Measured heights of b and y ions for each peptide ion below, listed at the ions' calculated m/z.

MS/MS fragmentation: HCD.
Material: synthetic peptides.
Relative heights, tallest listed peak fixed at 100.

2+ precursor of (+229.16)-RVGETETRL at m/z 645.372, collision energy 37
288.20	3	y2
386.27	26	b1
389.25	100	y3
451.25	4	b6^2+
579.83	55	b8^2+
619.34	20	y5
671.40	19	b4
772.45	5	b5
805.41	9	y7
901.49	57	b6
904.47	23	y8

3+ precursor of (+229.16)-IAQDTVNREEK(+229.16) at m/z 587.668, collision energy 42
343.25	54	b1
376.28	88	y1
395.73	9	y4^2+
414.29	36	b2
452.76	4	y5^2+
502.29	6	y6^2+
505.32	38	y2
542.35	27	b3
552.81	100	y7^2+
564.32	9	b8^2+
610.33	5	y8^2+
628.84	4	b9^2+
634.36	39	y3
657.38	87	b4
674.36	7	y9^2+
693.36	4	b10^2+
709.88	33	y10^2+
758.42	37	b5
857.49	6	b6
971.54	3	b7
1418.74	2	y10

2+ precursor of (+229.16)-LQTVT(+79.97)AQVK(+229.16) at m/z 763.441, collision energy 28
343.25	61	b1
376.28	85	y1
471.31	44	b2
475.34	39	y2
572.36	32	b3
603.40	31	y3
671.43	45	b4
674.44	100	y4
855.45	7	y5
1051.54	8	b7
1055.57	5	y7
1150.61	8	b8

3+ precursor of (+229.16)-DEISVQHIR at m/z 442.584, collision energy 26
175.12	15	y1
213.13	14	y3^2+
277.16	9	y4^2+
288.20	20	y2
326.70	18	y5^2+
345.20	7	b1
370.21	21	y6^2+
425.26	78	y3
426.76	6	y7^2+
474.24	71	b2
491.28	2	y8^2+
519.77	11	b7^2+
553.32	100	y4
576.32	4	b8^2+
587.32	51	b3
652.39	29	y5
674.36	87	b4
739.42	28	y6
773.42	27	b5
901.48	13	b6

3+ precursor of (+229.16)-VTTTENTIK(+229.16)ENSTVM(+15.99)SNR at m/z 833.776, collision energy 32
175.12	50	y1
329.24	100	b1
723.93	100	b9^2+
761.42	50	b5
788.45	100	b10^2+
845.47	50	b11^2+

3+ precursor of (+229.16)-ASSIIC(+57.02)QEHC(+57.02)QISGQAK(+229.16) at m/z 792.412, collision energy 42
301.21	26	b1
376.28	58	y1
388.24	22	b2
447.31	28	y2
475.27	71	b3
575.37	6	y3
588.36	100	b4
628.32	8	b9^2+
629.33	10	y9^2+
632.39	22	y4
701.44	68	b5
719.42	46	y5
832.51	12	y6
861.47	23	b6
960.57	6	y7
989.53	13	b7
1118.57	15	b8
1120.60	23	y8

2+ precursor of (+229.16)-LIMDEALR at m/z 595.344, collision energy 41
175.12	100	y1
288.20	7	y2
343.25	58	b1
359.24	37	y3
456.34	40	b2
488.28	79	y4
587.38	19	b3
603.31	10	y5
702.41	86	b4
734.35	14	y6
831.45	63	b5
847.43	24	y7
902.49	26	b6

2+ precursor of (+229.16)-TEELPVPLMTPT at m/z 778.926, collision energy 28
217.12	92	y2
318.17	18	y3
449.21	2	y4
460.26	3	b2
589.30	4	b3
659.34	14	y6
702.39	24	b4
799.44	6	b5
898.51	100	b6
1108.65	18	b8
1239.69	16	b9
1340.73	31	b10

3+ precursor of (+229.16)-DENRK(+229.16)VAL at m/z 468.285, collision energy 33
132.10	7	y1
203.14	9	y2
345.20	33	b1
372.70	10	b4^2+
408.29	3	y5^2+
465.31	100	y6^2+
474.24	50	b2
529.83	46	y7^2+
588.28	2	b3
659.47	6	y4

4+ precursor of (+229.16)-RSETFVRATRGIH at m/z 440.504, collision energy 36
156.08	100	y1
193.64	13	b1^2+
237.16	5	b2^2+
269.16	3	y2
301.68	19	b3^2+
326.18	6	y3
352.20	11	b4^2+
369.22	15	b7^3+
425.73	44	b5^2+
426.58	4	b9^3+
455.27	4	y8^2+
475.27	10	b6^2+
478.61	10	b10^3+
482.28	4	y4
497.62	15	b11^3+
528.81	10	y9^2+
535.31	14	b12^3+
579.33	14	y10^2+
583.33	6	y5
639.36	7	b9^2+
643.85	4	y11^2+
654.37	9	y6
687.37	8	y12^2+
717.41	3	b10^2+

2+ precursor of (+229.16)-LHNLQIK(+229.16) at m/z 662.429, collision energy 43
343.25	100	b1
354.22	3	b4^2+
376.28	96	y1
418.25	2	b5^2+
480.31	50	b2
489.36	54	y2
491.31	8	y6^2+
594.36	59	b3
617.42	40	y3
707.44	25	b4
730.50	30	y4
835.50	34	b5
844.55	32	y5
948.58	7	b6
981.60	17	y6

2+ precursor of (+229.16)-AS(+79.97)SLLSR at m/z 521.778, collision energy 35
175.12	100	y1
262.15	27	y2
301.21	27	b1
375.24	32	y3
468.21	12	b2
488.32	10	y4
575.35	54	y5
668.32	26	b4
781.41	20	b5